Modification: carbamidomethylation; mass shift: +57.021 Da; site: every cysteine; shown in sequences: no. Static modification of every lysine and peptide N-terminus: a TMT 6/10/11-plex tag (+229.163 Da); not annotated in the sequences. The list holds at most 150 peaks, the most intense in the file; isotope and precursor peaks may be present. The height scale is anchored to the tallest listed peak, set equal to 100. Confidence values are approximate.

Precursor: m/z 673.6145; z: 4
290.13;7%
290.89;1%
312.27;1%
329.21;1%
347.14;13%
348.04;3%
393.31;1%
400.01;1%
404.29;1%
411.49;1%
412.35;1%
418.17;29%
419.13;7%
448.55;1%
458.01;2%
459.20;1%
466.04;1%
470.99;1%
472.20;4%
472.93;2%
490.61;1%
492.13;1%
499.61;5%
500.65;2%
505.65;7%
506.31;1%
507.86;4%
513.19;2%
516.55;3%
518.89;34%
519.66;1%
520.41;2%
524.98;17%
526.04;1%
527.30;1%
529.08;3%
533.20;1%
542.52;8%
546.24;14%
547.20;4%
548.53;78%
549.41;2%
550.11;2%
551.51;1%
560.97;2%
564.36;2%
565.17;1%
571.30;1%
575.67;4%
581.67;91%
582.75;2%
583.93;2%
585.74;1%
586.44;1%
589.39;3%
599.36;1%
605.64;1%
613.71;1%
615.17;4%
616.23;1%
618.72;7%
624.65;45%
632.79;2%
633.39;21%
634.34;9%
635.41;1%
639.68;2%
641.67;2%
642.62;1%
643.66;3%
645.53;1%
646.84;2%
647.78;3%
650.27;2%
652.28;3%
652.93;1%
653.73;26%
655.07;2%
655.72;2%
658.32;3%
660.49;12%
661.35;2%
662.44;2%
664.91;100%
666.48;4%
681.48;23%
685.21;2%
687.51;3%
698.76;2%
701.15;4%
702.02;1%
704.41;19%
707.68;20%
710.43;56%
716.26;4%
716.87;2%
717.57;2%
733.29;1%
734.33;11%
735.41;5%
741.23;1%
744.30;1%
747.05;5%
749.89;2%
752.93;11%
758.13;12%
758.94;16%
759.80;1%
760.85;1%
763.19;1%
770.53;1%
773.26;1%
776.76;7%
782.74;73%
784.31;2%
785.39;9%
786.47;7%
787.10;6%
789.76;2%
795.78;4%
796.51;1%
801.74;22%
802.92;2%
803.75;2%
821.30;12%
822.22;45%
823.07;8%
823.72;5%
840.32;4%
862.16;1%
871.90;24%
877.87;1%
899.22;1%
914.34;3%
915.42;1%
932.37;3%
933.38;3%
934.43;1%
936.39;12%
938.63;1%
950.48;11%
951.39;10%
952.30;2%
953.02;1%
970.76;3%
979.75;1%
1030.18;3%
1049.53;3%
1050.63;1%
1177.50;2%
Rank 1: KAEGVALTNATGAVESTSQAGDR [99%]
Intensity explained: 30%
Protein match: Protein kinase C and casein kinase substrate in neurons protein 1 (PACSIN1, Q9BY11)
Organism: Homo sapiens
Precursor neutral mass: 2690.429 Da
Residues whose order the peaks leave open: K1-L7, T8-A10, G12-A13, D22-R23
Marked peaks: y2 at 290.13 | y3 at 347.14 | y4 at 418.17 | y4 isotope at 419.13 | y5 at 546.24 | y5 isotope at 547.20 | b7++ at 564.36 | y12++ at 589.39 | y6 at 633.39 | y6 isotope at 634.34 | b10++ at 707.68 | y7 at 734.33 | y7 isotope at 735.41 | b11++ at 758.13 | y16++ at 782.74 | y8 at 821.30 | b13++ at 822.22 | b14++ at 871.90 | y9-H2O at 932.37 | b15++ at 936.39 | y9 at 950.48 | b17++ at 1030.18 | y10 at 1049.53 | y10 isotope at 1050.63

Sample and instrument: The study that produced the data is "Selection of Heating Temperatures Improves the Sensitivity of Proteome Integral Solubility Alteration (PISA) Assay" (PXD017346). Sample species: Homo sapiens. The study evaluates how the choice of heating temperatures affects the sensitivity of the proteome integral solubility alteration (PISA) thermal shift assay. Human cell line lysate was treated with a ligand (here 10 mM NAD) or control, heated at selected temperatures (52 and 54 °C), and the soluble fractions were compared by TMT-based quantitative proteomics. Protease for the digest: trypsin. Run on Orbitrap Fusion, fragmented with CID. MS2 resolution: low (0.5 m/z tolerance).